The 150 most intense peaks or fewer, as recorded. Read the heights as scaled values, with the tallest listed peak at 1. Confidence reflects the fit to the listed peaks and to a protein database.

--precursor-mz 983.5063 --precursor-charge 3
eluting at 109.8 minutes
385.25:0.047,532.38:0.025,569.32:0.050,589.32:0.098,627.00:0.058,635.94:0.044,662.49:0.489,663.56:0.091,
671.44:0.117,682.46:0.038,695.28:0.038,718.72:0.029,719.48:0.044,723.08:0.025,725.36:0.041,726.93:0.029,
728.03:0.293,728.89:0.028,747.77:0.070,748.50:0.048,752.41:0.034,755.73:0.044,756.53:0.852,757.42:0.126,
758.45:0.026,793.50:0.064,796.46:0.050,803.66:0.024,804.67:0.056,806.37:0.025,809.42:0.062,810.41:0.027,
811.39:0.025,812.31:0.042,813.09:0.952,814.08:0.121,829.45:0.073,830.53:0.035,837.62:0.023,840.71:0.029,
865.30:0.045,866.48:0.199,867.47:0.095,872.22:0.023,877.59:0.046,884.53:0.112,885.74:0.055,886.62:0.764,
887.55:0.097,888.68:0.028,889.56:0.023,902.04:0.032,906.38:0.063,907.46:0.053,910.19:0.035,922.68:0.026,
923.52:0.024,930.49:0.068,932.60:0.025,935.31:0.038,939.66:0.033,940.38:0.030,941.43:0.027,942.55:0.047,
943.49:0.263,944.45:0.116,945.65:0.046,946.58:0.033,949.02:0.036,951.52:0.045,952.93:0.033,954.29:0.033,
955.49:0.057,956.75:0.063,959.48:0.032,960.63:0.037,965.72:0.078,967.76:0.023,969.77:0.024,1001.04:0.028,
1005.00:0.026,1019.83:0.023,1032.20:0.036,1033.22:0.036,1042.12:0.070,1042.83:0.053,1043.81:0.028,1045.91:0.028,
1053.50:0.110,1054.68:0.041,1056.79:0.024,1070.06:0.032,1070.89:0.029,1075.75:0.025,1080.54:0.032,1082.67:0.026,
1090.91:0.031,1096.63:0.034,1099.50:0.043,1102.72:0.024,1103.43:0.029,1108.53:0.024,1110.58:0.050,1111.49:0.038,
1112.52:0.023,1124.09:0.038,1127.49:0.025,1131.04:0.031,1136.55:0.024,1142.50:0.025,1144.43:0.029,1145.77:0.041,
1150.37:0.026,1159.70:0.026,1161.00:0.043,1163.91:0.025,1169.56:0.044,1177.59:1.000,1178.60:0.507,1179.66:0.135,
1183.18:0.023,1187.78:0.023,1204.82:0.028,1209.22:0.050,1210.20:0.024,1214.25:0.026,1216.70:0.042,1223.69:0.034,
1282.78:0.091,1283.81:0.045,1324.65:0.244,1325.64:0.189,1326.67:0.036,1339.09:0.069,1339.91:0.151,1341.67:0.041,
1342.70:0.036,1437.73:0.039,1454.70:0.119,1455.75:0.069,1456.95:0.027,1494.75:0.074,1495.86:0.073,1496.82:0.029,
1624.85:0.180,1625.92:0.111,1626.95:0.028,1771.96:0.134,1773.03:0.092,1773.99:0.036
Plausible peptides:
#1 (+304.21)-C(+57.02)LFAM(+15.99)PETAIGLFPDVGGGYFLPR, 0.99
Precursor mass error: +1.1 ppm
Share of listed intensity explained: 61%
Backbone bonds with an ion: 15 of 23
Protein: 3-hydroxyisobutyryl-CoA hydrolase, mitochondrial (HIBCH, Q6NVY1)
Order not fixed by the main ion series: C1-F3, P6-E7, T8-A9, D15-V16, G19-Y20, L22-R24
Interpreted peaks:
1177.59	y11
813.09	b12(2+)
756.53	b11(2+)
886.62	b13(2+)
1178.60	y11 isotope
662.49	y12(2+) or b9-H2O(2+)
728.03	b10(2+)
943.49	b5
1324.65	y12
866.48	y8
1325.64	y12 isotope
1624.85	b12
1771.96	b13
1454.70	b10
671.44	b9(2+)
944.45	b5 isotope
1625.92	b12 isotope
589.32	y11(2+)
867.47	y8 isotope
1773.03	b13 isotope
1282.78	b21(2+)
1494.75	y14
1495.86	y14 isotope
1455.75	b10 isotope
809.42	y7
796.46	b4
385.25	y3
1169.56	b7
1341.67	b9
725.36	b3
1437.73	y13
1342.70	b9 isotope
752.41	y6
1080.54	y10
810.41	y7 isotope
532.38	y4

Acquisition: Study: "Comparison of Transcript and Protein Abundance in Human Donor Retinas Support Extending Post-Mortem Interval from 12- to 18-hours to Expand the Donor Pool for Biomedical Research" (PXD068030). Sample organism: Homo sapiens. Experimental condition: material: retina (macular punch inferior to fovea); mixed in multiplex: post-mortem interval 12 h and 18 h, 7 donors; fraction: high pH fraction 33% acetonitrile. Digestion enzyme: trypsin. Tandem mass spectra were obtained on Orbitrap Eclipse by means of CID fragmentation. MS2 resolution: low (0.5 m/z tolerance).